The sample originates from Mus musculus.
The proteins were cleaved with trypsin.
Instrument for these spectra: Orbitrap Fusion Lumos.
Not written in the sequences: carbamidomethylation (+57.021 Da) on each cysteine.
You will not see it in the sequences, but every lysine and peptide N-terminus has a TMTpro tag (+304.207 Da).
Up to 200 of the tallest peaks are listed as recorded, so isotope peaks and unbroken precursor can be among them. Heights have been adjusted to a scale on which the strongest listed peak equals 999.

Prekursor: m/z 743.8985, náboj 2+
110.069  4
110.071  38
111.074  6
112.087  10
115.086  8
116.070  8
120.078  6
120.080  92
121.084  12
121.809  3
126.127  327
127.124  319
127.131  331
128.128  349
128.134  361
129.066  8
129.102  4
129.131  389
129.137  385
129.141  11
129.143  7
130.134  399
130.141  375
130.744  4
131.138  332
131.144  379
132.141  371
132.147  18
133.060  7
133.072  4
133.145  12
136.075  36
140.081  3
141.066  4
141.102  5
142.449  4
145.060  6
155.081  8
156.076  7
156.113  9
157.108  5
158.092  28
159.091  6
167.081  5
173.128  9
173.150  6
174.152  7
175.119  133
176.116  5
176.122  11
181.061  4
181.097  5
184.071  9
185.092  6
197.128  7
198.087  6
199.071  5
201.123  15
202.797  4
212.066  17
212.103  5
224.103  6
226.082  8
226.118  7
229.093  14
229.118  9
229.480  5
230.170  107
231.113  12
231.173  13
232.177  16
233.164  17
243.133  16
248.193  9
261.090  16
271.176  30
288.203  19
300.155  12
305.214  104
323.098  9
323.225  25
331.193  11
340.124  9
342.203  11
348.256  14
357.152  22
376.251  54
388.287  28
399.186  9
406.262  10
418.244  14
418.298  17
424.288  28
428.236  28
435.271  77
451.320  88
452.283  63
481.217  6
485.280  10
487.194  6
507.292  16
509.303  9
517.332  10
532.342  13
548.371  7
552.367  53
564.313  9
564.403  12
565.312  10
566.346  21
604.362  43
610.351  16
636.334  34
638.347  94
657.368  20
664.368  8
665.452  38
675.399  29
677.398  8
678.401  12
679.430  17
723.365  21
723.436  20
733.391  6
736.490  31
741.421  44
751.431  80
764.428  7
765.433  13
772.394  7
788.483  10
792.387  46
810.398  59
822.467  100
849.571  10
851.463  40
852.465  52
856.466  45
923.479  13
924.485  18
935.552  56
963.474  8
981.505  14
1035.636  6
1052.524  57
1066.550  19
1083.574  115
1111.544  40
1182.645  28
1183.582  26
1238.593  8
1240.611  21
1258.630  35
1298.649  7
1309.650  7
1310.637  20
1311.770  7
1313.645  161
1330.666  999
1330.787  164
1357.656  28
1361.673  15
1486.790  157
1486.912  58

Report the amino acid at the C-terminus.
Arginine, symbol R.

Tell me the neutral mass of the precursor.
Subtract 1.00728 from the m/z and multiply the result by 2: 1485.782 Da.

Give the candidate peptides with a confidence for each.
AMESSLEFLR
Posterior probability: 0.99

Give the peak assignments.
| m/z | ion |
|---|---|
| 112.087 | immonium R-NH3 |
| 120.080 | immonium F |
| 121.084 | immonium F 13C |
| 126.127 | reporter |
| 127.124 | reporter |
| 127.131 | reporter |
| 128.128 | reporter |
| 128.134 | reporter |
| 129.131 | reporter |
| 129.137 | reporter |
| 129.141 | reporter |
| 129.143 | reporter |
| 130.134 | reporter |
| 130.141 | reporter |
| 131.138 | reporter |
| 131.144 | reporter |
| 132.141 | reporter |
| 132.147 | reporter |
| 133.145 | reporter |
| 157.108 | y_1-H2O |
| 158.092 | y_1-NH3 |
| 175.119 | y_1 |
| 176.122 | y_1 13C |
| 271.176 | y_2-NH3 |
| 288.203 | y_2 |
| 305.214 | tag ion |
| 348.256 | a_1 |
| 376.251 | b_1 |
| 418.244 | y_3-NH3 |
| 435.271 | y_3 |
| 507.292 | b_2 |
| 564.313 | y_4 |
| 636.334 | b_3 |
| 677.398 | y_5 |
| 723.365 | b_4 |
| 764.428 | y_6 |
| 792.387 | b_5-H2O |
| 810.398 | b_5 |
| 851.463 | y_7 |
| 923.479 | b_6 |
| 963.474 | y_8-NH3 |
| 1052.524 | b_7 |
| 1111.544 | y_9 |
| 1486.790 | p |
Probable co-eluting peptide: SSPVIIDASTAIDAPSNLR [z=3] - y_6 657.368, b_4 675.399, y_7 772.394, b_5 788.483, y_13 1330.666